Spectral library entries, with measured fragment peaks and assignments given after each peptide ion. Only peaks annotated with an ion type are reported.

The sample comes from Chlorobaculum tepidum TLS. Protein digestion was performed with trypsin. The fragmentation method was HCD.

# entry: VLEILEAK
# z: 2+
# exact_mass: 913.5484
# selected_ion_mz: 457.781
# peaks
[185.165,100%] a2
[199.181,7%] internal IL-CO
[200.139,6%] y2-H2O
[201.123,19%] y2-NH3
[213.160,27%] b2
[215.139,28%] internal LE-CO
[218.150,38%] y2
[225.124,4%] internal LE-H2O
[227.176,8%] internal IL
[243.134,45%] internal LE
[314.172,8%] internal LEA
[329.182,31%] y3-H2O
[338.208,12%] internal LEI-H2O
[342.203,5%] b3
[347.193,16%] y3
[356.219,22%] internal LEI
[427.255,3%] internal ILEA
[460.277,27%] y4
[485.262,10%] internal EILE
[573.361,25%] y5
[684.393,14%] y6-H2O
[702.404,59%] y6
[815.487,25%] y7
Conf.: 99%

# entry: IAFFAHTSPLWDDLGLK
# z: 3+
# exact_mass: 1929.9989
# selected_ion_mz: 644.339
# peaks
[185.128,76%] b2
[260.197,18%] y2
[317.218,45%] y3
[366.182,18%] internal AFF
[430.302,62%] y4
[503.239,13%] internal FFAH
[545.329,38%] y5
[660.355,53%] y6
[682.350,24%] y12-H2O²⁺
[691.359,29%] y12²⁺
[717.875,17%] y13-H2O²⁺
[846.433,100%] y7
[857.432,42%] b8-H2O
[864.937,22%] y15-H2O²⁺
[873.944,34%] y15²⁺
[875.439,24%] b8
[900.455,19%] y16-H2O²⁺
[909.463,34%] y16²⁺
[959.515,22%] y8
[1056.569,92%] y9
[1143.600,68%] y10
[1244.648,65%] y11
[1381.706,20%] y12
Conf.: 99%